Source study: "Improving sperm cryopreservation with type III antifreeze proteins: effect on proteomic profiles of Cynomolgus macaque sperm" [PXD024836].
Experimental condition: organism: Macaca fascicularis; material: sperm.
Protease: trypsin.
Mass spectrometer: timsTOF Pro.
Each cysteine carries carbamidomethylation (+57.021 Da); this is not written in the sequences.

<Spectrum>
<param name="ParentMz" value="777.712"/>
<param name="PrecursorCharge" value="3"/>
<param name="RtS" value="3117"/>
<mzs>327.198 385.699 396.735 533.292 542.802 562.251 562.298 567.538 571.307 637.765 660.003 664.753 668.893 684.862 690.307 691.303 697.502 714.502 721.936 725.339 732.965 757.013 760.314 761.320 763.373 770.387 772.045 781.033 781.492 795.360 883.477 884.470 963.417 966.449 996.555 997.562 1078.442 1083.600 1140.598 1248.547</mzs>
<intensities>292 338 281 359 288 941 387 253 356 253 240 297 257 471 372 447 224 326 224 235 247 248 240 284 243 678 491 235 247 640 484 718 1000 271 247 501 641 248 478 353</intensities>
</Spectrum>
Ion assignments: b7++ 385.699 | b10-H2O++ 533.292 | y5 562.251 | b11-NH3++ 562.298 | b13++ 684.862 | y6 690.307 | y7-NH3 760.314 | b7 770.387 | precursor-NH3+++ 772.045 | b8 883.477 | y8 963.417 | b9 996.555 | y9 1078.442 | b11 1140.598 | y11 1248.547
Match: VRPGTVCLLSGLDWSQENSGR
Match confidence: highly likely, 90%
Modifications: only the fixed ones
Calculated mass: 2330.1437 Da
Matched intensity: 49%
Bond coverage: 9 of 20
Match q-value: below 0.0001
Measured neutral mass: 2330.114 Da
Cleavage: one end was not made by the enzyme
Order taken from the database: V1-C7, W14-S15, E17-R21